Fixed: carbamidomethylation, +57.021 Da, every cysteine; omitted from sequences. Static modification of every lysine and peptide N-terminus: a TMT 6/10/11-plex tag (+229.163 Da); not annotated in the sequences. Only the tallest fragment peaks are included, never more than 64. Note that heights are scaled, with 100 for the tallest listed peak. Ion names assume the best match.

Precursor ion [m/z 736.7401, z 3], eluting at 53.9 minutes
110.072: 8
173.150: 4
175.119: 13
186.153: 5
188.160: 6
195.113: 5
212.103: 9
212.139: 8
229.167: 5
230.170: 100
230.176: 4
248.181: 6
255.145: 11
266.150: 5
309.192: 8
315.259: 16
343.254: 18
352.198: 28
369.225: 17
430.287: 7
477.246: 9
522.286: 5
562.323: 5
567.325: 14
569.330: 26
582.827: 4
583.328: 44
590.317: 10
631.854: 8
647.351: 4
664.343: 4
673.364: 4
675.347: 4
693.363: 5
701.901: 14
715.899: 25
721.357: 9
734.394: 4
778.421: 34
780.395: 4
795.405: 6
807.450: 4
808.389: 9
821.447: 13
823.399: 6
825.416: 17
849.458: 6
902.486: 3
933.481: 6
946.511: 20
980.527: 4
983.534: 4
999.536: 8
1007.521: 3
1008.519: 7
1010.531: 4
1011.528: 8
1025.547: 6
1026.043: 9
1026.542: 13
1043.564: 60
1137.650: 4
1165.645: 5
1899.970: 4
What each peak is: y_1 at 175.119; y_3 at 369.225; y_5 at 567.325; y_7 at 778.421; y_8 at 849.458; y_9 at 946.511; y_10 at 1043.564; y_10++ at 522.286; y_15++ at 933.481; b_1 at 343.254; b_2 at 430.287; b_3 at 590.317; b_4 at 721.357; b_5 at 808.389; b_6 at 1165.645; b_6++ at 583.328; b_7++ at 631.854; b_9++ at 715.899; b_11++ at 821.447; y_2-NH3 at 255.145; y_3-NH3 at 352.198; y_6-NH3 at 664.343; y_10-H2O at 1025.547; y_10-NH3 at 1026.542; a_1 at 315.259; a_3 at 562.323; a_4 at 693.363; a_5 at 780.395; a_6 at 1137.650; PP internal at 195.113; PN internal at 212.103; PPA internal at 266.150; PPAPN internal at 477.246; tag ion at 230.170
Putative peptide: ISCMSKPPAPNPTPPR (99%)
Formula: C91[13C]8H164N24[15N]2O26S2 | Calculated monoisotopic mass: 2207.1961 Da | Error: +1.1 ppm | Explained intensity: 73% | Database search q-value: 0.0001 | Species: Homo sapiens | Stretches of unproven order: P10-N11, P12-T13

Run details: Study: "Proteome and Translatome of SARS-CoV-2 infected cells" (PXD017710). The sample comes from Homo sapiens. Methanol/chloroform precipitation, urea lysis, LysC/trypsin digestion, C18 SepPak desalting, TMT labelling, pooling, high-pH reversed-phase fractionation (8 fractions); Q Exactive HF. The sample: run type: fraction series; material: cells; fraction: 8. Protein digestion was performed with trypsin. MS/MS on Q Exactive HF, fragmentation by HCD.